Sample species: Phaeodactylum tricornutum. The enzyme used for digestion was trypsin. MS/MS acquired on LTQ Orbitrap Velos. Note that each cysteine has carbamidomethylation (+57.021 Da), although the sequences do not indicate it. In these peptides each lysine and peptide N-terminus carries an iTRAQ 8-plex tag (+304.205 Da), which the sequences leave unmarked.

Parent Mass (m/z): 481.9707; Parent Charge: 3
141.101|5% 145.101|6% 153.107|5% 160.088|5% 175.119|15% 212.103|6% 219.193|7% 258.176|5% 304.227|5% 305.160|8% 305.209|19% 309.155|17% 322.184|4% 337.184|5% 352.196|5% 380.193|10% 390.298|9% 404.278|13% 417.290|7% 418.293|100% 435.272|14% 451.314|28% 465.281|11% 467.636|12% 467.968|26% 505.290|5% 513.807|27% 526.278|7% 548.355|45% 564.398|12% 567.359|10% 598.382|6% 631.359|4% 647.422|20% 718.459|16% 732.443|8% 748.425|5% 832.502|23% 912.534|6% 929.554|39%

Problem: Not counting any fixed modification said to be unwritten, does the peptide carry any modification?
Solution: None.

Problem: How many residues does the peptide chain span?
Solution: Residue count: 10.

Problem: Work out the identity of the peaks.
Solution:
ion	m/z
b1	418.293
y4	548.355
y8	929.554
y9++	513.807
y7	832.502
y5	647.422
intact tag	305.209
int PPN	309.155
y6	718.459
y1	175.119
y3	435.272
y8++	465.281
int PPNA	380.193
a1	390.298
y2-NH3	305.160
int PN	212.103
y8-NH3	912.534
y9-NH3++	505.290
y2	322.184

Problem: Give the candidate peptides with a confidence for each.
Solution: IPPNAVLIFR (0.99)

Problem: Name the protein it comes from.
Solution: peptidylprolyl isomerase (PTTT1_LOCUS29469, A0A8J9S8U2), residues 113 to 122.

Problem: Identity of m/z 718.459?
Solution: Ion y6 is the peak at m/z 718.459: the last 6 residues (AVLIFR), charge 1+.